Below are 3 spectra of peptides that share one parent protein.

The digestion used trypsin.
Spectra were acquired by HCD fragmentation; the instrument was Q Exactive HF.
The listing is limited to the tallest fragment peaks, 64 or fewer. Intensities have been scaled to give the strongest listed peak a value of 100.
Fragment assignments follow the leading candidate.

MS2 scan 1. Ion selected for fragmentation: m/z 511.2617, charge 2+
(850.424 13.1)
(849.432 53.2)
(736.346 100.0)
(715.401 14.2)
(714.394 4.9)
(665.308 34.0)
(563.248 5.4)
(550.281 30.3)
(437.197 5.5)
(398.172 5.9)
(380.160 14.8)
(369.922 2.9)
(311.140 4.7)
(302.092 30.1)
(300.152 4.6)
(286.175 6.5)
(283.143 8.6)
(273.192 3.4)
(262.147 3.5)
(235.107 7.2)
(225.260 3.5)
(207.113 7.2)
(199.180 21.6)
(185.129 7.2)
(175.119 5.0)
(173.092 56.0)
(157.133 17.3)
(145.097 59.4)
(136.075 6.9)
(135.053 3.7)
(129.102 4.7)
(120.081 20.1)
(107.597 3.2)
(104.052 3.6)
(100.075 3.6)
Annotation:
mz,ion
104.052,M immonium
145.097,a2
157.133,int. AI-CO
173.092,b2
175.119,y1
185.129,int. AI
286.175,b3
300.152,int. IAD
437.197,y3
550.281,y4
665.308,y5
736.346,y6
849.432,y7
Peptide call: TAIADLMMR, secure

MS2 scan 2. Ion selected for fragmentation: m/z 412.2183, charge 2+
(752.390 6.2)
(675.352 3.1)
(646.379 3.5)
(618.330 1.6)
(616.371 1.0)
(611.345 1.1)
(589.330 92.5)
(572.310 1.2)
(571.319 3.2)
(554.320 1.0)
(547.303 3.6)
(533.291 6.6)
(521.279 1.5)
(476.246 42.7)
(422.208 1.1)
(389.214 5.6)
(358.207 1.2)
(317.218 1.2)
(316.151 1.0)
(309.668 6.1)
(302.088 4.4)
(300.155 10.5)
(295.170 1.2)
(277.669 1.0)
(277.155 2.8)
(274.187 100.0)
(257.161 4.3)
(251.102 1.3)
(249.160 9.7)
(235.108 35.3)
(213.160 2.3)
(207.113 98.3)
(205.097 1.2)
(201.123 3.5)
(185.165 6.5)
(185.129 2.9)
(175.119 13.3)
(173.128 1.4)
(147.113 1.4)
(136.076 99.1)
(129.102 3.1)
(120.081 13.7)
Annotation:
mz,ion
136.076,Y immonium
173.128,int. LS-CO
175.119,y1
201.123,int. LS
207.113,a2
235.108,b2
249.160,int. YL-CO
257.161,y2-NH3
274.187,y2
277.155,int. YL
295.170,y5 2+
316.151,int. LSD
389.214,y3
476.246,y4
571.319,y5-H2O
572.310,y5-NH3
589.330,y5
752.390,y6
Peptide call: AYLSDVR, secure

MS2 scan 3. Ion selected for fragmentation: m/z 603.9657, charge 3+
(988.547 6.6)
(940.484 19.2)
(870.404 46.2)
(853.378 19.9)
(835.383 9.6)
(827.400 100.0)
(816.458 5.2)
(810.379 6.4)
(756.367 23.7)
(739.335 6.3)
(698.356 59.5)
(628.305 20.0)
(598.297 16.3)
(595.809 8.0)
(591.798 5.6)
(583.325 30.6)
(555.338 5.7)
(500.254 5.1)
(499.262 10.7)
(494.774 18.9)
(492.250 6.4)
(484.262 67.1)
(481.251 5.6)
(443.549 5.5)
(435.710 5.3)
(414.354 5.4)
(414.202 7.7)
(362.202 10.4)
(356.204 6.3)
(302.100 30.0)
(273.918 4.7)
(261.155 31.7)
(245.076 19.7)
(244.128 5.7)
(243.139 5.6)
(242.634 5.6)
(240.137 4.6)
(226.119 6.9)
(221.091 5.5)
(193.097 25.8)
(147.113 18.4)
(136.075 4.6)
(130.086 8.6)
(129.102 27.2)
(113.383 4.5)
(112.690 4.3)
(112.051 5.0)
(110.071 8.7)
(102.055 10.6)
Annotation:
mz,ion
102.055,E immonium
110.071,H immonium
129.102,y1-H2O
130.086,y1-NH3
147.113,y1
242.634,b4 2+
244.128,y2-NH3
245.076,int. DE
261.155,y2
356.204,b3
362.202,y3
414.202,b7 2+
435.710,y7 2+
481.251,y4-H2O
484.262,b4
492.250,y8 2+
499.262,y4
555.338,a5
583.325,b5
591.798,b10 2+
598.297,precursor-NH3 3+
628.305,y5
698.356,b6
739.335,y6-NH3
756.367,y6
810.379,b7-NH3
827.400,b7
853.378,y7-NH3
870.404,y7
940.484,b8
Peptide call: RQAQVDELNQEHTNK, secure

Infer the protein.
Glycerol-3-phosphate dehydrogenase [NAD(P)+] (gpsA, A0A3S6QMS8, Liquorilactobacillus hordei).

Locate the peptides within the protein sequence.
RQAQVDELNQEHTNK (34-48), AYLSDVR (49-55), TAIADLMMR (323-331).

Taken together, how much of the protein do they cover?
9% of the protein: 31 of 340 residues.